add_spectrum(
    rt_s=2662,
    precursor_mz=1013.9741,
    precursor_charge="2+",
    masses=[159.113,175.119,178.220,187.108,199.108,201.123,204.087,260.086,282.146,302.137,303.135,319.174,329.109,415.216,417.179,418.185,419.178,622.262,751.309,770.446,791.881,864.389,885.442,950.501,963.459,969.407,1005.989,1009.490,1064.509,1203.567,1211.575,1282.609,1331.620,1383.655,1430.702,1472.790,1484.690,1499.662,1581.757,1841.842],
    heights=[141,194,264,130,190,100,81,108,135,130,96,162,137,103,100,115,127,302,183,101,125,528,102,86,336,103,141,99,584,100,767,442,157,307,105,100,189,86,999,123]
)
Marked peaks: y1 (175.119); y3 (319.174); y5 (622.262); y6 (751.309); y7 (864.389); y10 (1211.575); y11 (1282.609); y12 (1383.655); y13 (1484.690); y14 (1581.757); b2 (187.108); b3 (302.137); a2 (159.113); internal-PT (199.108); internal-TV (201.123); internal-DGS (260.086)
Leading candidate: SVDGSPTTAFTVLEC(cam)E(me)GSR (0.90)
PTMs: carbamidomethylation on C15 and methylation on E16; Molecular formula: C84H135N23O33S; Theoretical neutral mass: 2025.9313 Da; Share of listed intensity explained: 58%; Bonds covered: 12 of 18; Organism: Homo sapiens

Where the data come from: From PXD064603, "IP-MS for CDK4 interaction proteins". Material from Homo sapiens was analysed. Experimental condition: strain: HEK-293T; material: cells; genotype: Flag-CDK4 overexpression; treatment: anti-Flag immunoprecipitation; time: 48 h after transfection; extract: Flag M2-agarose pull-down, SDS-PAGE. Protein cleavage by trypsin. The instrument in this experiment was Orbitrap Fusion Lumos; ions were fragmented by HCD.